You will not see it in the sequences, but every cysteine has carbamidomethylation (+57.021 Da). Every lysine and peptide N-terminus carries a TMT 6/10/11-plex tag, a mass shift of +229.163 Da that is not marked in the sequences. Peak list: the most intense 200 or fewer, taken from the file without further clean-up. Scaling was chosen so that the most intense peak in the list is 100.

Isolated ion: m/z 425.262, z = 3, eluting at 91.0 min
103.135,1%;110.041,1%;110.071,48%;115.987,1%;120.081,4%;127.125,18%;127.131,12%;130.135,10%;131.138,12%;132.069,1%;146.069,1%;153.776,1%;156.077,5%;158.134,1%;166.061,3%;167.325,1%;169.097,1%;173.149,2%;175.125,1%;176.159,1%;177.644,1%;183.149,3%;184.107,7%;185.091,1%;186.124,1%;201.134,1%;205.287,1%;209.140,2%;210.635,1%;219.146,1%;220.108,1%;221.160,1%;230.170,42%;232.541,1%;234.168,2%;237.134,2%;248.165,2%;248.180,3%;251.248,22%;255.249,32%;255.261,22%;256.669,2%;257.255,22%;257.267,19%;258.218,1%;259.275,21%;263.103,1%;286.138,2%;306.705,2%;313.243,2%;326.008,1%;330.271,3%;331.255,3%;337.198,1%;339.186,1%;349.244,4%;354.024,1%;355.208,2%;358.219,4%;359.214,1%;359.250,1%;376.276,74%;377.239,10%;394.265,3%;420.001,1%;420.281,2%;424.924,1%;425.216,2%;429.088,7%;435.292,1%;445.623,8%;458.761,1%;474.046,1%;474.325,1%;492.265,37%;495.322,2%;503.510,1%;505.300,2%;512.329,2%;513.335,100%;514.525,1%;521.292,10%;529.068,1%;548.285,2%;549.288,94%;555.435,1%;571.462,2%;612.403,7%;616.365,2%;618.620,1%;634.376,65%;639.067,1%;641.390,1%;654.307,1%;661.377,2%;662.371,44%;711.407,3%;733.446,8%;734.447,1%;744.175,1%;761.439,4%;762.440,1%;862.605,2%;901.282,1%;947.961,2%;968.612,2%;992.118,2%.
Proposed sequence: FN[Deamidated]GLVHK
Probability: 0.99
Lower-ranked matches: n/a
Modified residues: deamidation on N2
Chemical formula: C54[13C]8H98N12[15N]2O14
Monoisotopic mass: 1272.7596 Da
Explained intensity: 70%
Cleavages seen: 6 of 6
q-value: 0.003
Source protein: Large ribosomal subunit protein eL28 (A0A3Q2DKE8)
Observed mass: 1272.764 Da
Stretches of unproven order: none
Fragment matches:
- H immonium, 110.071
- F immonium, 120.081
- reporter ion, 127.125
- reporter ion, 127.131
- reporter ion, 130.135
- reporter ion, 131.138
- internal VH-CO, 209.140
- whole tag, 230.170
- internal VH, 237.134
- internal N[Deamidated]GL, 286.138
- y3(2+), 306.705
- a1, 349.244
- y1-NH3, 359.250
- y1, 376.276
- b1, 377.239
- b2, 492.265
- y2-H2O, 495.322
- y2, 513.335
- a3, 521.292
- b3, 549.288
- y3, 612.403
- a4, 634.376
- b4, 662.371
- a5, 733.446
- a5 isotope, 734.447
- b5, 761.439
- b5 isotope, 762.440

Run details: The specimen is from Cyprinodon variegatus. Sample conditions: run type: fraction series; material: liver; sex: male; TMT mix: 5 ethinyl estradiol 100 ng/L pools and 5 solvent control (DMSO) pools; time: 7 days exposure. Cleaved with trypsin. The spectra were recorded on LTQ Orbitrap Elite.